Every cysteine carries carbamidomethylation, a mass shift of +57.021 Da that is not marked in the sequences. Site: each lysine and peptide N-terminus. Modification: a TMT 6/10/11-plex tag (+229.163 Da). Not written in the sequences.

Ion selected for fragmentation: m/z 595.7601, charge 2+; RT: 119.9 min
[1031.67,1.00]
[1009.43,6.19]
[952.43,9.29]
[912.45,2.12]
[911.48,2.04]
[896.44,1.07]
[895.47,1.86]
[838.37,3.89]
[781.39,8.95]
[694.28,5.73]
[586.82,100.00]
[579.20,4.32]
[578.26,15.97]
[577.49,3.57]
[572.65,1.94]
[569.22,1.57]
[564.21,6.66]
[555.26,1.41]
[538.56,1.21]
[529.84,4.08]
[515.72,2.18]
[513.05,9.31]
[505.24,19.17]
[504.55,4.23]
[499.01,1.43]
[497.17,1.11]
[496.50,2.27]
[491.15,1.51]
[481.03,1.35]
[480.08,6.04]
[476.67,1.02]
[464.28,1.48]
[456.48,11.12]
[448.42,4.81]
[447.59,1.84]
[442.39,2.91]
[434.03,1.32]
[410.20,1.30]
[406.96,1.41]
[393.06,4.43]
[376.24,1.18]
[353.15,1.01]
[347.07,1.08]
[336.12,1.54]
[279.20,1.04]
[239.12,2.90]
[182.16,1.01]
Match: SFDDSGNGY (almost certain)
PTMs: only the fixed ones
Molecular formula: C48[13C]4H72N11[15N]O20
Precursor mass error: -2.8 ppm
Protein's organism: Rattus norvegicus
Matched peaks: {"239.12": "y2", "353.15": "y3", "393.06": "y4-NH3", "480.08": "y5-NH3", "481.03": "y5-NH3 13C", "586.82": "parent-H2O²⁺", "694.28": "b4", "781.39": "b5", "838.37": "b6", "952.43": "b7", "1009.43": "b8"}

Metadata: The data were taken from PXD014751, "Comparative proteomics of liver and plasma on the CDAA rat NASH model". In terms of species, the sample is from Rattus norvegicus. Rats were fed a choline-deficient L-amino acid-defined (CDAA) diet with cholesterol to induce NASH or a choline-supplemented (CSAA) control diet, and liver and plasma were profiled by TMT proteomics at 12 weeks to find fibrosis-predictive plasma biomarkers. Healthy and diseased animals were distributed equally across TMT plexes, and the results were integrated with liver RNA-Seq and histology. Experimental condition: strain: Han Wistar (RjHan:WI); time: 12 weeks on diet; diet: CDAA and CSAA animals mixed in one TMT plex. Proteins were cut into peptides with trypsin. Measured on Orbitrap Fusion Lumos (CID). Fragment masses are of low resolution, good to about 0.5 m/z.